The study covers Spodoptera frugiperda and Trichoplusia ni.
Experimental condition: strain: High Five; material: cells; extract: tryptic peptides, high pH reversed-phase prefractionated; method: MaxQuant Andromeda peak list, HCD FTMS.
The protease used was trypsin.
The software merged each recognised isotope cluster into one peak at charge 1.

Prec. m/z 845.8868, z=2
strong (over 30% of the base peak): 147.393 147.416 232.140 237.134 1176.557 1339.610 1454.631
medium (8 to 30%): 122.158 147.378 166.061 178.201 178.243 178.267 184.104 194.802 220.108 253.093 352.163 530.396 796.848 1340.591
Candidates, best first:
* VHDYGSAEELGSVDGR | 90%
Modified residues: none
Monoisotopic mass: 1689.7594 Da
Backbone bonds with an ion: 4 of 15
From protein: Uncharacterized protein LOC113503151 (LOC113503151, A0A7E5WKX5)
Position in protein: 306-321
Protein's organism: Trichoplusia ni
Measured neutral mass: 1689.759 Da
Order not fixed by the main ion series: V1-H2, G5-D14, G15-R16
Fragment matches: y2 (232.140), b2 (237.134), HD internal (253.093), b3 (352.163), y12 (1176.557), y13 (1339.610), y14 (1454.631)